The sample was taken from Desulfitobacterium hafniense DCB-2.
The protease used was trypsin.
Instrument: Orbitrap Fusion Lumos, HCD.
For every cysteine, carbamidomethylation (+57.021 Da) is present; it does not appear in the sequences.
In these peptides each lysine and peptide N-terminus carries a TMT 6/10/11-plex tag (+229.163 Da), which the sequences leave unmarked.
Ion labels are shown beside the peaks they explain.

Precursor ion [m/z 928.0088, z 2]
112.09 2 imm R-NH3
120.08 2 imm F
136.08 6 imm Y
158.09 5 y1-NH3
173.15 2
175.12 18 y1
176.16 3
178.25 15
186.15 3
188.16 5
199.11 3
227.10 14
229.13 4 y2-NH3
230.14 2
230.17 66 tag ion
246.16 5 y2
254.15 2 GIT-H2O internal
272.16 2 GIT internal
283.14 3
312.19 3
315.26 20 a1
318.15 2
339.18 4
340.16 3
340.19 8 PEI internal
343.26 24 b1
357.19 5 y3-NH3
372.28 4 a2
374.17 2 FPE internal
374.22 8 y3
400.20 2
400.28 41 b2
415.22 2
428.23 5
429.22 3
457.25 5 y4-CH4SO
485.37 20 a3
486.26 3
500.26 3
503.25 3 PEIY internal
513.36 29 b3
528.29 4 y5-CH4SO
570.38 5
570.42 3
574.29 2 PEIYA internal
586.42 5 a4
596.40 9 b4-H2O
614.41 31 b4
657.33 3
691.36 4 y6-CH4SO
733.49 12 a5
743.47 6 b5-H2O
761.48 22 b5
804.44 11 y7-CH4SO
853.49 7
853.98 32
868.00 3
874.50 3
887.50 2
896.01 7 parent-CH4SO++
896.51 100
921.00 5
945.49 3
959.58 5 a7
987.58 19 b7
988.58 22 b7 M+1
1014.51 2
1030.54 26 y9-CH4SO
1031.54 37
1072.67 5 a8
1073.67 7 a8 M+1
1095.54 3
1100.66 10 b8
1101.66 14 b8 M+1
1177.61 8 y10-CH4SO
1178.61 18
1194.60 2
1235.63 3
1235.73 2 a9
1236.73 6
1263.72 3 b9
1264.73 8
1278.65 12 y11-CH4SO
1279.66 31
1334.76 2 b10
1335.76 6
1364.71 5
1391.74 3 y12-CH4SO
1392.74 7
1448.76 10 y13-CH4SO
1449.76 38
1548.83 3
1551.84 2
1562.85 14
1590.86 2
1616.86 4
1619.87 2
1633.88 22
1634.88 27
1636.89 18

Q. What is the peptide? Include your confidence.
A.
1. LGITFPEIYAM[+15.9949]QAR | high